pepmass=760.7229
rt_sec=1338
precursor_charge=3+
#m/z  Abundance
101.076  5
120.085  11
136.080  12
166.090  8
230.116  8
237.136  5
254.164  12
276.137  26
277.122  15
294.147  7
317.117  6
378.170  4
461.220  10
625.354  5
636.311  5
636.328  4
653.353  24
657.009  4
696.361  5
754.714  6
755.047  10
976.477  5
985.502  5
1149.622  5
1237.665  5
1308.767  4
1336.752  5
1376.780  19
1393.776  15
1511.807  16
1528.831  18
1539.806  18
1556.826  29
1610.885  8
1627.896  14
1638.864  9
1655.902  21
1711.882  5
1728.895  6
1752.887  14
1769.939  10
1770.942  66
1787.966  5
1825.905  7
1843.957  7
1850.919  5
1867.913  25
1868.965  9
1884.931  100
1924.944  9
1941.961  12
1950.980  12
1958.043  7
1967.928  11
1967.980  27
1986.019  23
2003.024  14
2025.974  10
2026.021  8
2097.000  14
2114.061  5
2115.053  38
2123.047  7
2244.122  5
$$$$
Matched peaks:
| m/z | ion |
|---|---|
| 237.136 | b2-NH3 |
| 254.164 | b2 |
| 277.122 | y2-NH3 |
| 294.147 | y2 |
| 378.170 | y3-NH3 |
| 625.354 | a6 |
| 636.328 | b6-NH3 |
| 653.353 | b6 |
| 754.714 | prec-H2O+++ |
| 755.047 | prec-NH3+++ |
| 976.477 | y17-H2O++ |
| 985.502 | y17++ |
| 1149.622 | b10-NH3 |
| 1308.767 | a12 |
| 1336.752 | b12 |
| 1376.780 | b13-NH3 |
| 1393.776 | b13 |
| 1539.806 | b14-NH3 |
| 1556.826 | b14 |
| 1638.864 | b15-NH3 |
| 1655.902 | b15 |
| 1770.942 | b16 |
| 1868.965 | b17-NH3 |
| 2115.053 | b19 |
Interpretation: RPGRGEPRFIAVGYVDDTQF
Reliability: very high
Formula: C102H154N30O30
Monoisotopic mass: 2279.1447 Da
Intensity explained: 40%
Backbone bonds with an ion: 10 of 19
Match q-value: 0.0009
Neutral mass: 2279.147 Da

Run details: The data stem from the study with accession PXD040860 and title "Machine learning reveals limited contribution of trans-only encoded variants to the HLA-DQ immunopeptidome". The sample originates from Homo sapiens. Digestion: none; peptides measured without protease treatment. Instrument = TripleTOF 5600.